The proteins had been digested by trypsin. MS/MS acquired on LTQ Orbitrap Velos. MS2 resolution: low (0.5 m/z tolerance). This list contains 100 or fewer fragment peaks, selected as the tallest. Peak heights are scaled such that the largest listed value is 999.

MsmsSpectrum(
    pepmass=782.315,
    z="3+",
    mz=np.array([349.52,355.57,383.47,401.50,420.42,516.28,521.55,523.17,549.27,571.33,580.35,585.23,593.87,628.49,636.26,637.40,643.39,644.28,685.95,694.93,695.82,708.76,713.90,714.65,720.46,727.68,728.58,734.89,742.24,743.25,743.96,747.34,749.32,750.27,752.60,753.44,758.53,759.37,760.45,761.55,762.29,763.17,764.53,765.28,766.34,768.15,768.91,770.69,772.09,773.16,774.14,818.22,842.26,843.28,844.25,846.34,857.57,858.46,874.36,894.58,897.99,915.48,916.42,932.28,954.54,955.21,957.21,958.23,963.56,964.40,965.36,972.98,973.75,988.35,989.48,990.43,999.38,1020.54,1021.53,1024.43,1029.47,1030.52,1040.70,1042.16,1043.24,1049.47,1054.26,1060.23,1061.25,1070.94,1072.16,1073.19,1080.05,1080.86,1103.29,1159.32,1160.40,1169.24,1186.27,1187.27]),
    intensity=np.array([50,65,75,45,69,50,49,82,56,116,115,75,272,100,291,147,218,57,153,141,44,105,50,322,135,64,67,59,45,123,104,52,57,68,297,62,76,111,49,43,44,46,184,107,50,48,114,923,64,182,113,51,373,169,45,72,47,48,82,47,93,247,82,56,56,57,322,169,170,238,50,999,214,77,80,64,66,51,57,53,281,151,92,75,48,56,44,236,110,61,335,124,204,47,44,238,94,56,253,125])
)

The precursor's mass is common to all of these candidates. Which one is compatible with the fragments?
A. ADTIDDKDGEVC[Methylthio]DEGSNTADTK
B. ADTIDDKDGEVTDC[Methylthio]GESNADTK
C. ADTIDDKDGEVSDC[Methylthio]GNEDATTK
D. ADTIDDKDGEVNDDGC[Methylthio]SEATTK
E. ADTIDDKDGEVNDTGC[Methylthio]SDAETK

Pick D, ADTIDDKDGEVNDDGC[Methylthio]SEATTK.

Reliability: high
Peak assignments:
549.27: y5
571.33: b11-H2O^2
580.35: b11^2
593.87: y11^2
636.26: y6
643.39: y12^2
694.93: b13^2
720.46: y20^3
743.25: b14-H2O^2
752.60: b14^2 or y21-H2O^3
759.37: b7
760.45: b7 isotope
842.26: y8
843.28: y8 isotope
874.36: b8
915.48: y17^2
957.21: y9
958.23: y9 isotope
972.98: y18^2
1029.47: y19^2
1054.26: y10-H2O
1060.23: b10
1061.25: b10 isotope
1072.16: y10
1073.19: y10 isotope
1080.05: y20^2
1159.32: b11
1160.40: b11 isotope
1186.27: y11
1187.27: y11 isotope